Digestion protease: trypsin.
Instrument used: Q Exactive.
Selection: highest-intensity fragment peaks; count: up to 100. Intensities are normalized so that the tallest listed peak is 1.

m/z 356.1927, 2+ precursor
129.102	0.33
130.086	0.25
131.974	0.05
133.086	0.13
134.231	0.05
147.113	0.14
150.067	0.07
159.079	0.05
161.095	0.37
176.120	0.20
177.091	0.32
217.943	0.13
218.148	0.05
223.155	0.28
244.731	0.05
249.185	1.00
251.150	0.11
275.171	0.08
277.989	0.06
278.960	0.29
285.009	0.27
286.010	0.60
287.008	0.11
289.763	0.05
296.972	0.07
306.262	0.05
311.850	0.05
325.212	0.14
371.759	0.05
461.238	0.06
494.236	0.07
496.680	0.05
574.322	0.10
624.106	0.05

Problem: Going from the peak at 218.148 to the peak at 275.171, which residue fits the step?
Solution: A residue mass of 57.021, that of glycine (G), matches the observed gap of 57.023.

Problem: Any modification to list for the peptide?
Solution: No, there is none to report.

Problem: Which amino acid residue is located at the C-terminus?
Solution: K = lysine.

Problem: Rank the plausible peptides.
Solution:
- HIGEGAK (98%)

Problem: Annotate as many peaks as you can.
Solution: {"y1-H2O": 129.10, "y1-NH3": 130.09, "y1": 147.11, "y2": 218.15, "a2": 223.16, "b2": 251.15, "y3": 275.17, "y5": 461.24, "b5": 494.24, "y6": 574.32}

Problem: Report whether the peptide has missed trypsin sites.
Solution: No missed sites.

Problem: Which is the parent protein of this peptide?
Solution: Hsp70 chaperone Hsp88 (AFUA_1G12610, E9RAB9, Aspergillus fumigatus), residues 47 to 53.

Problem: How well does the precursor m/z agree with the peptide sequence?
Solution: m/z (calc) = 356.1928; error = -0.4 ppm.

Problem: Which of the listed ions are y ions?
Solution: y1, y2, y3, y5 and y6.